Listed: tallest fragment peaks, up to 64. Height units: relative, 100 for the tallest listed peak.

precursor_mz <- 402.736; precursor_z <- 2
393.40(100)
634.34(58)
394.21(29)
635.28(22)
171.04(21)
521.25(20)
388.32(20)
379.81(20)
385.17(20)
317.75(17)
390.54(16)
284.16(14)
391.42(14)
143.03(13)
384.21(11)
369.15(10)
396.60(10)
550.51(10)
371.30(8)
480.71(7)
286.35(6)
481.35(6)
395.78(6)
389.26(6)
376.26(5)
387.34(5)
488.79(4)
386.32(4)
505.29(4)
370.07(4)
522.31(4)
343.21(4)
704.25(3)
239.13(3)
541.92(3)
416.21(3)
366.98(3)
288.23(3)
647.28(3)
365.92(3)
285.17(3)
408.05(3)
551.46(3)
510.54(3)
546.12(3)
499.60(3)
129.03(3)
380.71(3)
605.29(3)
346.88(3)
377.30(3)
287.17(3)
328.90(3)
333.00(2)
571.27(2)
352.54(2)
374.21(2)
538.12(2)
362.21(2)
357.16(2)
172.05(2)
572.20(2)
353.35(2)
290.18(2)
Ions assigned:
408.05,y3 +TC(cam)K
521.25,y4 +I
634.34,y5 +L
317.75,y5^2+
171.04,b2 +AV
284.16,b3 +L
129.03,y1-H2O
290.18,y2-NH3
143.03,a2
393.40,p-H2O^2+
522.31,y4 isotope
635.28,y5 isotope
Match: AVLITC(cam)K
Conf.: 0.85
Modified residues: carbamidomethylation on C6
Calculated monoisotopic mass: 803.4575 Da
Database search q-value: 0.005
Measured neutral mass: 803.457 Da
Order not shown by the fragments: A1-V2, T5-K7

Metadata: Organism of origin: Chlamydomonas reinhardtii. Proteolytic enzyme: trypsin. Fragment tolerance: 0.5 m/z.